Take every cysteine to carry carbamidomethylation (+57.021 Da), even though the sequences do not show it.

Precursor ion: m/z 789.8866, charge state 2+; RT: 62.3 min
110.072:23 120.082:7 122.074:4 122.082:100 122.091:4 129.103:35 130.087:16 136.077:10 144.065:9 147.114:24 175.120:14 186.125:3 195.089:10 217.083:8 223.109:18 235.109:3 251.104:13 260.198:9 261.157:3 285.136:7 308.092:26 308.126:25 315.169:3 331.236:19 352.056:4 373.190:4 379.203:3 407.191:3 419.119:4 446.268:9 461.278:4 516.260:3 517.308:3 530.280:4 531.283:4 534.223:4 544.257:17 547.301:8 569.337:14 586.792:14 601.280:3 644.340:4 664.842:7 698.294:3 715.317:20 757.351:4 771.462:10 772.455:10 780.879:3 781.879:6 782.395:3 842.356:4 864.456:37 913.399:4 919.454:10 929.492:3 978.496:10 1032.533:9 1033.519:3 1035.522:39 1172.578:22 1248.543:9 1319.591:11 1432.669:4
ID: SYGVHGNPSYADALK (99%)
Mods: none | Elemental formula: C70H103N19O23 | Monoisotopic mass: 1577.7474 Da | Precursor error: +7.1 ppm | Explained intensity: 59% | Bond coverage: 11 of 14 | Protein's organism: Ixodes scapularis
Annotation: 110.072: immonium H; 129.103: y(1)-18; 130.087: y(1)-17; 136.077: immonium Y; 147.114: y(1); 195.089: internal HG; 223.109: a(2); 235.109: internal YA; 251.104: b(2); 260.198: y(2); 308.126: b(3); 331.236: y(3); 379.203: a(4); 407.191: b(4); 446.268: y(4); 516.260: a(5); 517.308: y(5); 534.223: internal PSYAD; 544.257: b(5); 586.792: y(11)(2+); 601.280: b(6); 664.842: y(13)(2+); 698.294: b(7)-17; 715.317: b(7); 780.879: precursor-18(2+); 864.456: y(8); 978.496: y(9); 1035.522: y(10); 1172.578: y(11); 1248.543: b(12); 1319.591: b(13); 1432.669: b(14)

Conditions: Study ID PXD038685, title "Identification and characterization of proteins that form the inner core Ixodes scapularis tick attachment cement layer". The study's record names Ixodes scapularis and Oryctolagus cuniculus. Recorded for this sample: extract: urea protein extract, trypsin digest. For digestion, trypsin was used. Instrument = Q Exactive HF.